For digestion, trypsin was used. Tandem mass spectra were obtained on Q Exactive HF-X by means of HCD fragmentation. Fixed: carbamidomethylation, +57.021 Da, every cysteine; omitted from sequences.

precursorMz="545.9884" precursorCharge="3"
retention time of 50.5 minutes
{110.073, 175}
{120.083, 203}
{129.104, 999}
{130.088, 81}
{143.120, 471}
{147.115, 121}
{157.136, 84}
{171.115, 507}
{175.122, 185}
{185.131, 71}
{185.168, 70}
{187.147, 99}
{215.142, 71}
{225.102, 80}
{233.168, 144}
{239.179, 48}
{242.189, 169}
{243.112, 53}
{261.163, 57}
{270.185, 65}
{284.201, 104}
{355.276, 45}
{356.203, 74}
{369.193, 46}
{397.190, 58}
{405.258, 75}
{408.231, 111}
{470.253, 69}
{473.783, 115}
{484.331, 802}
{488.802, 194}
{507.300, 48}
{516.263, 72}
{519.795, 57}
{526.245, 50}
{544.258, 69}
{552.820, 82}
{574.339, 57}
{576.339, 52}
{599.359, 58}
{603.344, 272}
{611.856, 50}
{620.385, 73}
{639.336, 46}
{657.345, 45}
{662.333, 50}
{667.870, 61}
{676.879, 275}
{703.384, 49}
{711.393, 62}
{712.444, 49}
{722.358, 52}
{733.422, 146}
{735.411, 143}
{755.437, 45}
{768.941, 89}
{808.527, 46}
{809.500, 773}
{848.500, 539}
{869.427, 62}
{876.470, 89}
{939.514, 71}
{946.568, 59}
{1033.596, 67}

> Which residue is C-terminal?
R, arginine.

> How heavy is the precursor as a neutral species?
Applying (m/z − 1.00728) × 3 yields 1634.943 Da.

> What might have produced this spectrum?
VALFTASHPIDPIVR
Confidence: secure, 99%
Next best: n/a

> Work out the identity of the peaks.
110.073 = Imm-H; 120.083 = Imm-F; 143.120 = a2; 157.136 = internal AL-CO; 171.115 = b2; 175.122 = y1; 185.131 = internal AL; 225.102 = internal SH; 233.168 = internal LF-CO; 261.163 = internal LF; 284.201 = b3; 397.190 = internal TASH; 405.258 = y7(2+); 473.783 = y8(2+); 484.331 = y4; 552.820 = y10(2+); 599.359 = y5; 603.344 = y11(2+); 667.870 = y12-H2O(2+); 676.879 = y12(2+); 712.444 = y6; 733.422 = y13(2+); 768.941 = y14(2+); 809.500 = y7; 946.568 = y8; 1033.596 = y9
Looks chimeric with: LKLDLVGGFK (2+), giving 147.115 = y1; 242.189 = b2; 355.276 = b3; 408.231 = y4; 507.300 = y5; 620.385 = y6; 735.411 = y7; 848.500 = y8